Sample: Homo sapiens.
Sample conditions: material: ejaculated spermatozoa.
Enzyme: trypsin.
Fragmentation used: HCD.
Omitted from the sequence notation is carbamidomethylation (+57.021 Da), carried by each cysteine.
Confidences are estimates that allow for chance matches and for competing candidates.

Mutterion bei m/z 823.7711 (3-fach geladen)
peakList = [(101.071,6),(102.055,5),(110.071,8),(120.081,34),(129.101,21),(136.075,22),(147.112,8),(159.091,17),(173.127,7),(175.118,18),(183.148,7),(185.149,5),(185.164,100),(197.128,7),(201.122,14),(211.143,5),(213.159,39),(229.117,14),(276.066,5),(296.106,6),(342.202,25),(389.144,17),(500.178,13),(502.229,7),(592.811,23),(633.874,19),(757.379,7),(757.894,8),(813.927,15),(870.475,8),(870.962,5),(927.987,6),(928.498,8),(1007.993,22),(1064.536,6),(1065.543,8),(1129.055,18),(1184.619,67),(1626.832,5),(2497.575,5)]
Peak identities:
175.118  y1 +R
1184.619  y10
592.811  y10 2+
757.379  y13 2+ +ESI
1626.832  y14 +I
813.927  y14 2+
870.475  y15 2+ +L
927.987  y16 2+ +D
1007.993  y17 2+ +C
1064.536  y18 2+ +L
1129.055  y19 2+ +E
213.159  b2 +LV
342.202  b3 +E
185.164  a2
173.127  internal-SI-CO
183.148  internal-IP-CO
201.122  internal-SI
211.143  internal-IP
229.117  internal-VE
389.144  internal-LCD
502.229  internal-VELC
102.055  imm E
Matches:
  LVELCDLIESIPKENVEAIER 90%
Elemental formula: C107H181N27O37S
Precursor mass error: +3.3 ppm
Explained intensity: 68%
Bond coverage: 9 of 20
Neutral mass: 2468.291 Da